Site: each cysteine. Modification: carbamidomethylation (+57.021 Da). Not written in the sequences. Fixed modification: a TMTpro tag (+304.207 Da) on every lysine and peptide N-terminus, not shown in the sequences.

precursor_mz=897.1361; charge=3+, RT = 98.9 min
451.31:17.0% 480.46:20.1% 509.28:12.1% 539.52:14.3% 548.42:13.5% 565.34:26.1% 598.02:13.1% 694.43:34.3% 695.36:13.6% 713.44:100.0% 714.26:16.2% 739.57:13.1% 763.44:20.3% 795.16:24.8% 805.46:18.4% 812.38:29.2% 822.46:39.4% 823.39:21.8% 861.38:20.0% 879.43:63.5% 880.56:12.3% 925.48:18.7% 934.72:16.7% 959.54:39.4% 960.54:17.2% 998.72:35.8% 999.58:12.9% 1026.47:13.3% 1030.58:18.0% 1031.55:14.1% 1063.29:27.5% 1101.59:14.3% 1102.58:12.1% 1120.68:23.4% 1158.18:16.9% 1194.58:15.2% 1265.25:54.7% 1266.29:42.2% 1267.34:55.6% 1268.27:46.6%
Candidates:
1. ACFELTSVTQFAAHQENK: 99%
Modified residues: only the fixed ones; Chemical formula: C106[13C]14H187N27[15N]4O36S; Monoisotopic mass: 2688.3827 Da; Precursor mass error: +1.4 ppm; Bonds covered: 11 of 17; Species: Rattus norvegicus
Peaks accounted for:
ion	m/z
y(1)	451.31
y(5)++	480.46
y(2)	565.34
y(3)	694.43
y(3) M+1	695.36
y(10)++	739.57
b(11)++	795.16
y(4)-NH3	805.46
b(4)	812.38
y(4)	822.46
y(4) M+1	823.39
b(5)	925.48
b(14)++	934.72
y(5)	959.54
y(5) M+1	960.54
b(15)++	998.72
b(6)	1026.47
y(6)	1030.58
y(6) M+1	1031.55
b(16)++	1063.29
y(7)	1101.59
y(7) M+1	1102.58
b(8)-H2O	1194.58

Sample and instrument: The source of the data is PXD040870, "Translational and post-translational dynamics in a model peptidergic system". Derived from Rattus norvegicus. Proteome and phosphoproteome of rat supraoptic nucleus (neuronal cell bodies) and neurointermediate lobe (axonal terminals) were compared between control rats and rats water-deprived for 48 hours. Samples were TMTpro 16-plex labelled, pooled and fractionated by high pH reversed-phase chromatography before LC-MS/MS. Experimental condition: strain: Sprague Dawley; material: supraoptic nucleus (neuronal cell bodies); group: treatments mixed within TMT plex: control and 48 h water deprivation; fraction: 13. The protease here was trypsin. Spectra from Orbitrap Fusion Lumos, fragmentation method CID. Fragment m/z values are accurate only to about 0.5.